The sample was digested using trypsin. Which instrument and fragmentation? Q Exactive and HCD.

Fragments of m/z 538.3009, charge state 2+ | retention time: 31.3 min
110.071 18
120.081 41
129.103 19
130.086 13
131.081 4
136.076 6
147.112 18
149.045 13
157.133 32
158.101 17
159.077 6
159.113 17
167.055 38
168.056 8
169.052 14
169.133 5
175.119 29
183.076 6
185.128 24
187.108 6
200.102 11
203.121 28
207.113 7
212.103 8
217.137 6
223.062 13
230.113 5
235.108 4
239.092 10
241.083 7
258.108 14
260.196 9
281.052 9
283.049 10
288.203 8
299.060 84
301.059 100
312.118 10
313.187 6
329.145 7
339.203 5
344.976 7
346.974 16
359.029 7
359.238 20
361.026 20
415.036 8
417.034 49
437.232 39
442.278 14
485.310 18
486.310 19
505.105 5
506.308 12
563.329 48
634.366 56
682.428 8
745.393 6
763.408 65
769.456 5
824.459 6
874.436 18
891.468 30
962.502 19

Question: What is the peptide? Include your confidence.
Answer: LAQEAGFALR (near certain, 99%)

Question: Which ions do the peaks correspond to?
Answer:
* 120.08 = Imm-F
* 157.13 = a2
* 175.12 = y1
* 185.13 = b2
* 258.11 = int(EAG)
* 288.20 = y2
* 313.19 = b3
* 329.15 = int(AQE)
* 359.24 = y3
* 437.23 = y8-H2O^2+
* 506.31 = y4
* 563.33 = y5
* 634.37 = y6
* 745.39 = y7-H2O
* 763.41 = y7
* 874.44 = y8-NH3
* 891.47 = y8
* 962.50 = y9

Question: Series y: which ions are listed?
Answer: y1, y2, y3, y4, y5, y6, y7, y8 and y9.

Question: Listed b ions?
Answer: b2 and b3.